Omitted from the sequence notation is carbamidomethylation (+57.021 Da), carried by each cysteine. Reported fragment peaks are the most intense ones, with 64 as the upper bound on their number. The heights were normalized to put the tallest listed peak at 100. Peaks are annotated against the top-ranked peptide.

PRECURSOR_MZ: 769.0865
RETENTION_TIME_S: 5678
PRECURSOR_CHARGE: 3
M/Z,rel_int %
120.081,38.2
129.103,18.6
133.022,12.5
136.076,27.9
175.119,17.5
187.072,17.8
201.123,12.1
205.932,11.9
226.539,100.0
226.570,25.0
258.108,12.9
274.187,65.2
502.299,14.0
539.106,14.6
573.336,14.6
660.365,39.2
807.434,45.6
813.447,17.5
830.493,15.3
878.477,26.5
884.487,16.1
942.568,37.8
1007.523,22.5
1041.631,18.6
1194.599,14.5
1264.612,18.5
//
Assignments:
m/z 175.12: y1
m/z 274.19: y2
m/z 502.30: y4
m/z 573.34: y5
m/z 660.37: y6
m/z 807.43: y7
m/z 878.48: y8
m/z 1007.52: y9
m/z 1264.61: y12
m/z 942.57: b8
m/z 1041.63: b9
m/z 187.07: GE internal
m/z 258.11: AGE internal
m/z 120.08: immonium F
m/z 136.08: immonium Y
Call: LKVYEPVLVAGEEAFSAIDVR (99%)
Modifications: none | Elemental formula: C106H169N25O32 | Calculated monoisotopic mass: 2304.2365 Da | Error: +0.5 ppm | Matched intensity: 62% | Protein: Ribosomal protein S9 (FOMPIDRAFT_1022053, S8FRK2) | Position in protein: 47-67 | Measured neutral mass: 2304.238 Da | Order not fixed by the main ion series: L1-L8, A10-E12, I18-D19

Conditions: The sample was prepared from Fomitopsis pinicola. Peptides were generated by digestion with trypsin. MS used: Orbitrap Exploris 480.